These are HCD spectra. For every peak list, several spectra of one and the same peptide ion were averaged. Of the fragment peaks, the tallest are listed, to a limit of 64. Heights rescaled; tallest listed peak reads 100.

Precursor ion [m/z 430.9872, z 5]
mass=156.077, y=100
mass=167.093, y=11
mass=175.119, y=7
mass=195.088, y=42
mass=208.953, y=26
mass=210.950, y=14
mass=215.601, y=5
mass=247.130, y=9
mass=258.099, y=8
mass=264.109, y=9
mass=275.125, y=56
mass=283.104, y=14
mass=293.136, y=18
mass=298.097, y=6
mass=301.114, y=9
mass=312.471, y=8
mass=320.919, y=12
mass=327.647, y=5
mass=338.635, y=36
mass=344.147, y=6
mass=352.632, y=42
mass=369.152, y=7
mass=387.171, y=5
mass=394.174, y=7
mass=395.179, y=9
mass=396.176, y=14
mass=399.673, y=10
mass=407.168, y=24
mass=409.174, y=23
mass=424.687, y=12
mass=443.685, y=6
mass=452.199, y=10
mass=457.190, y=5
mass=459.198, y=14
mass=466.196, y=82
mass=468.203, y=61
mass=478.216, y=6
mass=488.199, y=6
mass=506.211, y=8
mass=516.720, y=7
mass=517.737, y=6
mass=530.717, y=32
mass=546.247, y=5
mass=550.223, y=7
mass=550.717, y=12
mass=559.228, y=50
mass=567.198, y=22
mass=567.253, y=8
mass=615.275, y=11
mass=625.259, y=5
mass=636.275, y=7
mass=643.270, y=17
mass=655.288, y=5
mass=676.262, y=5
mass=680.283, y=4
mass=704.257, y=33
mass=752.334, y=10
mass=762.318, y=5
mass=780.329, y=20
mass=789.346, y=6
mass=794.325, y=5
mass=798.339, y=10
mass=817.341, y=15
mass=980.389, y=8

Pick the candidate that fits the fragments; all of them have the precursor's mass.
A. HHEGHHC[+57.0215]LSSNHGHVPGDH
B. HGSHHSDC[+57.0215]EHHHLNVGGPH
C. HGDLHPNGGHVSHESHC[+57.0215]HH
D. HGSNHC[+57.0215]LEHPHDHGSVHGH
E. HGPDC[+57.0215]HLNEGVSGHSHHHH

Select E (HGPDC[+57.0215]HLNEGVSGHSHHHH). The number of matched b and y ions is 2 for A, 4 for B, 4 for C, 5 for D and 21 for E.

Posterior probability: 99%
Matched peaks: 156.077 y1; 293.136 y2; 215.601 y3(2+); 567.253 y4; 327.647 y5(2+); 396.176 y6(2+); 424.687 y7(2+); 468.203 y8(2+); 312.471 y8(3+); 517.737 y9(2+); 546.247 y10(2+); 195.088 b2; 407.168 b4; 567.198 b5; 704.257 b6; 352.632 b6(2+); 817.341 b7; 409.174 b7(2+); 466.196 b8(2+); 530.717 b9(2+); 559.228 b10(2+); 275.125 y2-H2O; 636.275 y5-H2O; 387.171 y6-H2O(2+); 459.198 y8-H2O(2+); 457.190 b8-H2O(2+); 550.223 b10-H2O(2+); 550.717 b10-NH3(2+); 643.270 b12-H2O(2+); 167.093 a2; 676.262 a6; 789.346 a7; 283.104 int NEG-H2O; 298.097 int C[+57.0215]H; 301.114 int NEG; 369.152 int SGHS